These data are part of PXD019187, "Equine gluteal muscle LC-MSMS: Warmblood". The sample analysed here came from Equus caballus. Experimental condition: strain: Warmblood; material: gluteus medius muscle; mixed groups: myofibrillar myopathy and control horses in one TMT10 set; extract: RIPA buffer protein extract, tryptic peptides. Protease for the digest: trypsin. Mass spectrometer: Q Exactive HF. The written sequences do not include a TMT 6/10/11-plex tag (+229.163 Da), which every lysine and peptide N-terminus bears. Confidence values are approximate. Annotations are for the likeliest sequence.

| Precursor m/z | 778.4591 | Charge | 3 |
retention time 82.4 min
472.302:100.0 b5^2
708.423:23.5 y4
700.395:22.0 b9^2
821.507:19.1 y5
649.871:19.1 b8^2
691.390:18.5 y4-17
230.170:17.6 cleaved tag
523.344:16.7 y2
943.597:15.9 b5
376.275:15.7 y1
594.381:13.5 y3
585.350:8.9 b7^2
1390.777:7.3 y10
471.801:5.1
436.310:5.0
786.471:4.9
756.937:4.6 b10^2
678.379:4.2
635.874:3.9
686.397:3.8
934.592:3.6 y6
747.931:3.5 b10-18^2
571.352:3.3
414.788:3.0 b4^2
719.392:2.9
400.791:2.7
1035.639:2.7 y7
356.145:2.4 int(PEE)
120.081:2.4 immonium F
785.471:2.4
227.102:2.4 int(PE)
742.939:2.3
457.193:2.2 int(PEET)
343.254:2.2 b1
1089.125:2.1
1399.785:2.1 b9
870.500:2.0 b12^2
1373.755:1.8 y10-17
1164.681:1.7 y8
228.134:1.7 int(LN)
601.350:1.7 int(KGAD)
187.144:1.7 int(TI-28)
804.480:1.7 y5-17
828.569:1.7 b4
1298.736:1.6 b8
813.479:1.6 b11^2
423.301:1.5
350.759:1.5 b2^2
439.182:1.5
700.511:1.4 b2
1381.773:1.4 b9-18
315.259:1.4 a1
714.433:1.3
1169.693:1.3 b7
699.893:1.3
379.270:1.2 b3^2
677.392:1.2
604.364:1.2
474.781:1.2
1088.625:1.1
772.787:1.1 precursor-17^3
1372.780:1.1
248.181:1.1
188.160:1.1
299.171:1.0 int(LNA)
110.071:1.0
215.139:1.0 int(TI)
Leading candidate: LKGADPEETILNAFK
Certainty: 99%
Modifications: only the fixed ones
Theoretical neutral mass: 2332.3611 Da
Precursor mass error: -2.4 ppm
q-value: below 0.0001
From protein: Myosin light chain 2 (MYL2, A0A3Q2HCS5)
Location: 75-89
Taxon: Equus caballus
Observed mass: 2332.355 Da
Order not shown by the fragments: P6-E7